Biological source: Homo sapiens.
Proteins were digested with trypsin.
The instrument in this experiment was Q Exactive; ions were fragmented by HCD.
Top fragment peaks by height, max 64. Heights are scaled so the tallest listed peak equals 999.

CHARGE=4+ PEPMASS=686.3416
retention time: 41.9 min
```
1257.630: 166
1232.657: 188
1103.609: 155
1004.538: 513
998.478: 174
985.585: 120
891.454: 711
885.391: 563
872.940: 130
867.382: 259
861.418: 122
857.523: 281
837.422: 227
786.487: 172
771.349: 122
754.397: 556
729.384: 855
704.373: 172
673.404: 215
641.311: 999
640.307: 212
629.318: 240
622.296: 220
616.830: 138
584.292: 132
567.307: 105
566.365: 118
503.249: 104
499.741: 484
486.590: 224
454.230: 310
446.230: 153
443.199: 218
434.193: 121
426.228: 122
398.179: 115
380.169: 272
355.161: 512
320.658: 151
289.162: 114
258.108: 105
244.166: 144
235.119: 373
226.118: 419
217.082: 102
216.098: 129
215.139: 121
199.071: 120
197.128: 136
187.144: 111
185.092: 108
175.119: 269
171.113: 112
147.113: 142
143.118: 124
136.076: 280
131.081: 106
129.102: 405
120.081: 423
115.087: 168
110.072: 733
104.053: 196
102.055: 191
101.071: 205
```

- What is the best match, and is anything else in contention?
    HPYK(glut)MNLASEPQEVLHIGSAHNR	0.90

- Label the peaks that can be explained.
  imm(Q) at 101.071, imm(E) at 102.055, imm(M) at 104.053, imm(H) at 110.072, imm(Y) at 136.076, int. IG-CO at 143.118, int. IG at 171.113, y1 at 175.119, int. SE-H2O at 199.071, int. GSA at 216.098, int. SE at 217.082, int. PQ at 226.118, b2 at 235.119, int. QE at 258.108, y2 at 289.162, b4++ at 320.658, int. EPQ at 355.161, b3-H2O at 380.169, b3 at 398.179, b6-H2O++ at 434.193, b6++ at 443.199, y8++ at 446.230, int. PQEV at 454.230, y13+++ at 486.590, b7++ at 499.741, int. PYK(glut) at 503.249, y5 at 584.292, y11++ at 616.830, b4-H2O at 622.296, b4 at 640.307, y6 at 641.311, int. PQEVLH at 704.373, y13++ at 729.384, y7 at 754.397, b5 at 771.349, y15++ at 837.422, int. PYK(glut)MNL at 861.418, b6-H2O at 867.382, y16++ at 872.940, b6 at 885.391, y8 at 891.454, b7 at 998.478, y9 at 1004.538, y10 at 1103.609, y11 at 1232.657

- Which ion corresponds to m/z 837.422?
  m/z: 837.422 | Ion: y15++ | Description: the last 15 residues (SEPQEVLHIGSAHNR), charge 2+

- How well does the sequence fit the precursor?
  Theoretical m/z = 686.3409, thus error = +1.1 ppm.

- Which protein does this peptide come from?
  PDZ and LIM domain protein 1 (PDLIM1, O00151), residues 100 to 122.